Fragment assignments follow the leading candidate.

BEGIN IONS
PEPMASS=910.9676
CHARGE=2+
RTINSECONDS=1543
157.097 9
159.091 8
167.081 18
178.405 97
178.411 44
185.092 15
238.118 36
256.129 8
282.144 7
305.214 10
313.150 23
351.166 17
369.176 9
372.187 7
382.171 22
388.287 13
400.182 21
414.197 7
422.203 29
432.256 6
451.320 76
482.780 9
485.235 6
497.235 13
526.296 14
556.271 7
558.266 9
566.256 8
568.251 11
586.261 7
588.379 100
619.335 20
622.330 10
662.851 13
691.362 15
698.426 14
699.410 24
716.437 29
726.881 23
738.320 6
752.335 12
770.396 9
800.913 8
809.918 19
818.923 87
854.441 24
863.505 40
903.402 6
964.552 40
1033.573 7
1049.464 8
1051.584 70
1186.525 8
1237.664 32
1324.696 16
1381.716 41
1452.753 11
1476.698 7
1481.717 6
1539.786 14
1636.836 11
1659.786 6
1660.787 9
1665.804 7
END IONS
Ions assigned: y1 at 451.320; y2 at 588.379; y3 at 716.437; y4 at 863.505; y5 at 964.552; y6 at 1051.584; y7 at 1237.664; y7++ at 619.335; y8 at 1324.696; y8++ at 662.851; y9 at 1381.716; y9++ at 691.362; y10 at 1452.753; y10++ at 726.881; y11 at 1539.786; y11++ at 770.396; y12 at 1636.836; y12++ at 818.923; y13++ at 854.441; b2 at 185.092; b3 at 282.144; b4 at 369.176; b6 at 497.235; y3-H2O at 698.426; y3-NH3 at 699.410; y6-H2O at 1033.573; y12-H2O++ at 809.918; b2-H2O at 167.081; b4-H2O at 351.166; b5-H2O at 422.203; b7-H2O at 566.256; b8-H2O at 752.335; a2 at 157.097; int(APS-H2O) at 238.118; int(APS) at 256.129; int(PSAG) at 313.150; int(PSAGS) at 400.182; int(PSAGSW) at 586.261; W immonium at 159.091; cleaved tag at 305.214
Best hit: [+42.0106]-AAPSAGSWSTFQHK[+304.2071] [almost certain]
Modified residues: acetylation on the N-terminus and a TMTpro tag on K14
Elemental formula: C76[13C]7H122N20[15N]2O24
Calculated mass: 1819.9178 Da
Explained intensity: 75%
Bonds covered: 13 of 13
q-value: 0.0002
Source protein: Caspase-2 (CASP2, P42575)
Position in protein: 2-15
Protein's organism: Homo sapiens
Observed mass: 1819.921 Da
Residues whose order the peaks leave open: none

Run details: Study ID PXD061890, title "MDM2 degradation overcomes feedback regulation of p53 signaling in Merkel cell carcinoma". The material is from Homo sapiens. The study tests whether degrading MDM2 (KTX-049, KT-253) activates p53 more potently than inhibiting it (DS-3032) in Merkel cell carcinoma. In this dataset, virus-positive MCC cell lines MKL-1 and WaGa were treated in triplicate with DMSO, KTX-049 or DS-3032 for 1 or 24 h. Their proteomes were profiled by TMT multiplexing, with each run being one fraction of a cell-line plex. The protease here was trypsin. The mass spectrometer used was Orbitrap Fusion Lumos, with HCD as the fragmentation method.